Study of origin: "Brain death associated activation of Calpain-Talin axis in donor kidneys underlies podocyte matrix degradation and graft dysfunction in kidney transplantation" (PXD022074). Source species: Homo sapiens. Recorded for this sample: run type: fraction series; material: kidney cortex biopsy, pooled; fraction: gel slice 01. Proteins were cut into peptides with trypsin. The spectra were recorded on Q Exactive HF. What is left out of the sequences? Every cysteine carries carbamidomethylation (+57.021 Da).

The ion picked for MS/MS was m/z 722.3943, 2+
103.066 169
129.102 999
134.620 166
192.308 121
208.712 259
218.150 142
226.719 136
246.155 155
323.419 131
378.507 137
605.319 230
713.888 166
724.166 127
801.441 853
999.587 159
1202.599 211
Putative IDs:
* KLANSEPVGTQTAK - probable, 90%
Modified residues: none; Formula: C61H106N18O22; Theoretical neutral mass: 1442.7729 Da; Error: +0.8 ppm; Backbone bonds with an ion: 4 of 13; Source protein: Microtubule-actin cross-linking factor 1, isoforms 6/7 (MACF1, O94854); Measured neutral mass: 1442.774 Da; Order taken from the database: K1-L2, A3-E6, P7-V8, G9-T12, A13-K14
Peak annotations: 218.15 [y2]; 605.32 [y6]; 801.44 [y8]; 1202.60 [y12]; 129.10 [y1-18]; 713.89 [parent-17^2]